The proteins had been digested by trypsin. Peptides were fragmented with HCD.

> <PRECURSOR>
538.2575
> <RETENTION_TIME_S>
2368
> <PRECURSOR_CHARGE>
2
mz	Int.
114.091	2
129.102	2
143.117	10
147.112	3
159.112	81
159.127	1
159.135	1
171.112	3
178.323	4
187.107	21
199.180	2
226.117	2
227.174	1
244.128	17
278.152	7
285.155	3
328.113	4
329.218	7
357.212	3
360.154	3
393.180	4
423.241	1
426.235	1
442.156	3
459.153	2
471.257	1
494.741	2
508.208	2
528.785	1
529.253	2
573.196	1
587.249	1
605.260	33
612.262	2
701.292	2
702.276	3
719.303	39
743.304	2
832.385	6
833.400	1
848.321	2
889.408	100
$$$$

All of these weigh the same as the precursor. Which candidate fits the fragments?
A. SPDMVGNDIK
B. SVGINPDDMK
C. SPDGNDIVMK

B
Matched b and y ions by option: 4 for A, 14 for B and 3 for C.

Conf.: very high, 99%
Interpreted peaks:
129.102,y1-18
143.117,int GI-28
147.112,y1
159.112,a2
171.112,int GI
187.107,b2
226.117,b3-18
244.128,b3
278.152,y2
285.155,int GIN
328.113,int PDD
329.218,a4
357.212,b4
360.154,y6^2+
393.180,y3
442.156,int NPDD
459.153,int PDDM
471.257,b5
494.741,y9^2+
508.208,y4
529.253,prec-18^2+
587.249,y5-18
605.260,y5
701.292,y6-18
702.276,y6-17
719.303,y6
832.385,y7
889.408,y8